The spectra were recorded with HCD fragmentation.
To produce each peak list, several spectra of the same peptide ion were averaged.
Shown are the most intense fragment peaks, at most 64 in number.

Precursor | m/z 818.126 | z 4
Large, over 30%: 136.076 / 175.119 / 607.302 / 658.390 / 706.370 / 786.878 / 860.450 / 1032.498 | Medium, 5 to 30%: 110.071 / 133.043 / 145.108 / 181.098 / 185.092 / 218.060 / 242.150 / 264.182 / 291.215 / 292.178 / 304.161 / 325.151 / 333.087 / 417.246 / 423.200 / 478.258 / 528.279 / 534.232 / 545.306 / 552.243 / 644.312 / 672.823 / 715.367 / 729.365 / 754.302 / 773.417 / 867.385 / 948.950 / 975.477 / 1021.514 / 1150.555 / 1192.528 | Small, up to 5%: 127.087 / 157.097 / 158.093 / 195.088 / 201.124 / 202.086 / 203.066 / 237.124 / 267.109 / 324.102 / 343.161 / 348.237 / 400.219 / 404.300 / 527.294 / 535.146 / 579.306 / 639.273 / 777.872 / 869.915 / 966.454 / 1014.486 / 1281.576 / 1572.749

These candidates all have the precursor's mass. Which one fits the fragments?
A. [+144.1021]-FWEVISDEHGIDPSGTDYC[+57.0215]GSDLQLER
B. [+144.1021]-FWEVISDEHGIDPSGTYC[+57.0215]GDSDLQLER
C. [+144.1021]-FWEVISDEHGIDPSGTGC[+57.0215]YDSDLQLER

Best fit: B
Matching b and y ions: 18 for A, 21 for B and 19 for C.

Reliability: confident
Fragment ions: 175.119 [y1] | 304.161 [y2] | 417.246 [y3] | 545.306 [y4] | 658.390 [y5] | 773.417 [y6] | 860.450 [y7] | 975.477 [y8] | 1032.498 [y9] | 1192.528 [y10] | 292.178 [b1] | 478.258 [b2] | 607.302 [b3] | 706.370 [b4] | 1021.514 [b7] | 1150.555 [b8] | 644.312 [b9^2] | 672.823 [b10^2] | 729.365 [b11^2] | 1572.749 [b12] | 786.878 [b12^2] | 158.093 [y1-NH3] | 400.219 [y3-NH3] | 527.294 [y4-H2O] | 528.279 [y4-NH3] | 1014.486 [y9-H2O] | 777.872 [b12-H2O^2] | 869.915 [b14-H2O^2] | 948.950 [b16-H2O^2] | 264.182 [a1] | 579.306 [a3] | 157.097 [PS-CO internal] | 185.092 [PS internal] | 195.088 [HG internal] | 201.124 [IS internal] | 203.066 [SD internal] | 218.060 [C[+57.0215]G internal] | 242.150 [LQ internal] | 267.109 [EH internal] | 324.102 [YC[+57.0215] internal] | 333.087 [C[+57.0215]GD internal] | 343.161 [PSGT internal] | 423.200 [HGID internal] | 110.071 [imm H] | 133.043 [imm C(cam)] | 136.076 [imm Y] | 145.108 [cleaved tag]